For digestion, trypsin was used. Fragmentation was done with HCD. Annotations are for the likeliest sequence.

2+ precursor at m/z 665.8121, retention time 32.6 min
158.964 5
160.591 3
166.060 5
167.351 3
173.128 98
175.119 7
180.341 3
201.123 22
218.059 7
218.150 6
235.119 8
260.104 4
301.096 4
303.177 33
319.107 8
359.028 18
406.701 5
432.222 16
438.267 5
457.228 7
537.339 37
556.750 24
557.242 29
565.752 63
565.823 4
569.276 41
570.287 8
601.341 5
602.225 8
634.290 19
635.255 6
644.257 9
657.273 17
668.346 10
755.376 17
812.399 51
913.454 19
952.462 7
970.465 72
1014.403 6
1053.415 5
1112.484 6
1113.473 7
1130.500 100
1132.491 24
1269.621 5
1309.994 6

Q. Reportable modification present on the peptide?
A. Yep: carbamidomethylation on C3.

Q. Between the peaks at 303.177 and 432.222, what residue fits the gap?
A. They sit 129.045 apart, and that matches glutamate (E) (residue mass 129.043).

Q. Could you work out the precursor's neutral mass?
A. The expression (m/z − 1.00728) × 2 evaluates to 1329.610 Da.

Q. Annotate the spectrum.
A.
mz,ion
175.119,y1 +R
303.177,y2 +Q
432.222,y3 +E
569.276,y4 +H
668.346,y5 +V
755.376,y6 +S
812.399,y7 +G
406.701,y7^2
913.454,y8 +T
457.228,y8^2
970.465,y9 +G
1130.500,y10 +C[Carbamidomethyl]
565.752,y10^2
201.123,b2 +TV
952.462,y9-H2O
1112.484,y10-H2O
1113.473,y10-NH3
556.750,y10-H2O^2
557.242,y10-NH3^2
173.128,a2
218.059,int. C[Carbamidomethyl]G
260.104,int. VC[Carbamidomethyl]
301.096,int. C[Carbamidomethyl]GT-H2O
319.107,int. C[Carbamidomethyl]GT

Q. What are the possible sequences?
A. TVC[Carbamidomethyl]GTGSVHEQR
P(correct): 99%

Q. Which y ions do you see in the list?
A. y1, y2, y3, y4, y5, y6, y7, y8, y9 and y10.

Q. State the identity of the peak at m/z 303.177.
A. That peak, m/z 303.177, is y2: the last 2 residues (QR), charge 1+.

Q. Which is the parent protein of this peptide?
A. Homogentisate 1,2-dioxygenase (B9G79_03425, A0A1Z3N5K5, Bdellovibrio bacteriovorus), residues 124 to 135.

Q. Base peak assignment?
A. The signal at m/z 1130.500 is annotated y10: the last 10 residues (CGTGSVHEQR), charge 1+.